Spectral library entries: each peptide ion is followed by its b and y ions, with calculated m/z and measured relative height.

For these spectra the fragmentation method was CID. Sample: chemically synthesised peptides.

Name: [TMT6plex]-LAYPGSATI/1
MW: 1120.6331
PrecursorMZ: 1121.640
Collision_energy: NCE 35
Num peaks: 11
343.254 10 b1
414.291 32 b2
545.293 29 y6
577.355 100 b3
674.407 3 b4
708.356 14 y7
731.429 8 b5
779.393 1 y8
818.461 21 b6
889.498 39 b7
990.546 35 b8

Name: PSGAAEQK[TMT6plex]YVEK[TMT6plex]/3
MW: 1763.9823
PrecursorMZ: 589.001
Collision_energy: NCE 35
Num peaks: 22
185.092 3 b2
242.114 6 b3
313.151 12 b4
376.276 28 y1
384.188 8 b5
499.777 60 b8++
505.318 100 y2
513.230 17 b6
562.858 50 y5++
581.309 21 b9++
604.387 51 y3
626.887 61 y6++
630.843 74 b10++
641.289 7 b7
691.408 61 y7++
695.364 21 b11++
726.927 67 y8++
762.445 21 y9++
767.450 44 y4
790.956 90 y10++
834.472 76 y11++
998.547 1 b8

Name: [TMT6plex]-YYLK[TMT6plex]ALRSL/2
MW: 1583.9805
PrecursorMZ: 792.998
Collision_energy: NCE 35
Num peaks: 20
375.235 10 y3
393.234 33 b1
458.811 3 y6++
488.319 9 y4
513.823 17 b4++
515.353 8 y7++
549.342 26 b5++
556.297 23 b2
559.356 25 y5
596.884 16 y8++
605.884 21 b6++
669.381 35 b3
683.934 100 b7++
727.450 94 b8++
916.614 27 y6
1026.639 18 b4
1029.698 27 y7
1097.676 10 b5
1192.761 47 y8
1210.760 11 b6

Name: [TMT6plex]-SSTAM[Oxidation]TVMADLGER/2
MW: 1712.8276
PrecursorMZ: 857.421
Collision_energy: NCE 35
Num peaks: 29
304.162 1 y2
317.202 6 b1
361.183 3 y3
404.234 4 b2
474.267 100 y4
496.247 2 y9++
505.282 9 b3
576.319 11 b4
589.294 5 y5
605.284 1 y11++
655.808 2 y12++
660.331 8 y6
699.324 2 y13++
723.354 6 b5
791.372 17 y7
824.402 5 b6
890.440 9 y8
923.471 13 b7
991.488 12 y9
1054.511 10 b8
1125.548 8 b9
1138.523 4 y10
1209.560 6 y11
1240.575 67 b10
1310.608 4 y12
1353.659 4 b11
1397.640 5 y13
1410.681 2 b12
1539.723 9 b13

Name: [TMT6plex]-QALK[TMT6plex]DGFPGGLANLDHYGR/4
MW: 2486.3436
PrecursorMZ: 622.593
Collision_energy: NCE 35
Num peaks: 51
198.106 2 y3++
232.140 3 y2
266.635 8 y4++
292.144 1 y7+++
324.148 2 y5++
358.229 4 b1
380.690 4 y6++
391.532 4 y11+++
395.204 12 y3
429.266 8 b2
437.712 6 y7++
450.308 11 b4++
473.230 17 y8++
491.913 5 y14+++
507.821 28 b5++
529.773 8 y9++
530.255 9 y15+++
532.263 28 y4
536.332 22 b6++
542.350 7 b3
558.283 14 y10++
586.794 11 y11++
609.866 93 b7++
635.320 12 y12++
647.290 47 y5
649.341 7 y16+++
658.392 5 b8++
686.903 18 b9++
698.390 13 b16+++
708.855 6 y13++
710.715 8 y18+++
715.414 100 b10++
737.365 6 y14++
752.744 10 b17+++
760.374 20 y6
771.751 7 b18+++
771.956 66 b11++
794.879 5 y15++
807.474 34 b12++
864.496 38 b13++
874.417 26 y7
899.608 2 b4
921.038 5 b14++
945.454 12 y8
978.551 16 b15++
1014.635 2 b5
1071.656 2 b6
1115.559 1 y10
1172.581 2 y11
1218.725 2 b7
1269.633 1 y12

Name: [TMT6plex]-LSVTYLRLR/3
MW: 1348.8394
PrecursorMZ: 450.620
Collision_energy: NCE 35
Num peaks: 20
175.119 26 y1
222.656 2 y3++
279.198 7 y4++
288.203 18 y2
343.254 9 b1
360.729 13 y5++
411.253 11 y6++
430.286 36 b2
444.304 45 y3
460.787 3 y7++
504.303 32 y8++
529.355 52 b3
531.829 100 b7++
557.388 8 y4
588.371 48 b8++
630.402 43 b4
720.452 6 y5
793.466 15 b5
821.499 2 y6
906.550 3 b6

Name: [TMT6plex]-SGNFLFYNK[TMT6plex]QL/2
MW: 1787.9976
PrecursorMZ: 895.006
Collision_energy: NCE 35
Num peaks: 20
317.202 3 b1
374.224 2 b2
488.267 14 b3
577.842 2 y7++
617.418 17 y3
635.335 31 b4
651.376 2 y8++
731.461 31 y4
736.909 3 y10++
748.419 55 b5
765.429 55 b9++
829.459 100 b10++
1041.593 40 y6
1058.551 16 b7
1154.677 29 y7
1172.594 13 b8
1301.745 9 y8
1415.788 3 y9
1472.810 8 y10
1529.852 1 b9

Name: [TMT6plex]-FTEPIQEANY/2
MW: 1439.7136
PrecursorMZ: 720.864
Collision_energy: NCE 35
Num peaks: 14
296.124 13 y2
367.161 6 y3
377.239 2 b1
478.286 6 b2
496.204 9 y4
607.329 100 b3
624.262 13 y5
704.382 2 b4
817.466 53 b5
834.399 28 y7
945.524 43 b6
963.442 2 y8
1074.567 21 b7
1145.604 43 b8

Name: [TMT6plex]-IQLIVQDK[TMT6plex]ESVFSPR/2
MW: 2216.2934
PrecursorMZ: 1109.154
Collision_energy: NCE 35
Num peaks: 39
343.254 8 b1
359.204 3 y3
471.313 29 b2
506.272 5 y4
584.397 38 b3
589.840 17 y8++
605.341 5 y5
647.354 1 y9++
692.373 27 y6
697.481 42 b4
698.950 16 b8++
711.383 4 y10++
760.917 3 y11++
763.471 5 b9++
796.549 23 b5
806.987 7 b10++
817.459 4 y12++
821.415 9 y7
856.522 13 b11++
874.001 5 y13++
924.608 12 b6
930.056 20 b12++
938.031 12 y14++
973.572 14 b13++
1022.098 7 b14++
1039.635 82 b7
1178.673 100 y8
1293.700 15 y9
1396.893 6 b8
1421.759 17 y10
1520.827 28 y11
1525.935 12 b9
1612.967 3 b10
1633.911 13 y12
1712.036 4 b11
1746.995 8 y13
1859.104 10 b12
1875.054 6 y14
1946.136 3 b13